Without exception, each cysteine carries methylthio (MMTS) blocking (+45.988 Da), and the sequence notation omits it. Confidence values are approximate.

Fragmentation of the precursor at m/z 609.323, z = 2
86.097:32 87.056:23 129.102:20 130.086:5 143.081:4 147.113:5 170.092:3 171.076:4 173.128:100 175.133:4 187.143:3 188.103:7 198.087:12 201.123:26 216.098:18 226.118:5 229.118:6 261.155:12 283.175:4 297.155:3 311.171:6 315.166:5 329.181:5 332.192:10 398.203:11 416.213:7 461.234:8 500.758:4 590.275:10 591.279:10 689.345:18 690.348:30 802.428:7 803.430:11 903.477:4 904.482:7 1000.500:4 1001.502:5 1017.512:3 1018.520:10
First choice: SLNTIVEEANK
How sure: firm
Elemental formula: C51H88N14O20; Theoretical neutral mass: 1216.6299 Da; Matched intensity: 79%; Bonds covered: 9 of 10; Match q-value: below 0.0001; Precursor neutral mass: 1216.631 Da
Fragment ions:
immonium L/I 86.097
immonium N 87.056
y1-H2O+ 129.102
y1-NH3+ 130.086
y1+ 147.113
a2+ 173.128
int. NT-CO 188.103
int. NT-H2O 198.087
b2+ 201.123
int. NT 216.098
int. VE 229.118
y2+ 261.155
b3-H2O+ 297.155
int. LNT-H2O 311.171
b3+ 315.166
int. LNT 329.181
y3+ 332.192
b4-H2O+ 398.203
b4+ 416.213
y4+ 461.234
y5+ 590.275
y6+ 689.345
y7+ 802.428
y8+ 903.477
y9-NH3+ 1000.500
y9-NH3+ 13C 1001.502
y9+ 1017.512

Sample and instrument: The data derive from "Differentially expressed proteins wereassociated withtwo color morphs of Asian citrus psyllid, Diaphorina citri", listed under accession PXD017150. The biological source of the sample is Diaphorina citri. The protein sample was treated with trypsin for digestion. Recorded on Q Exactive.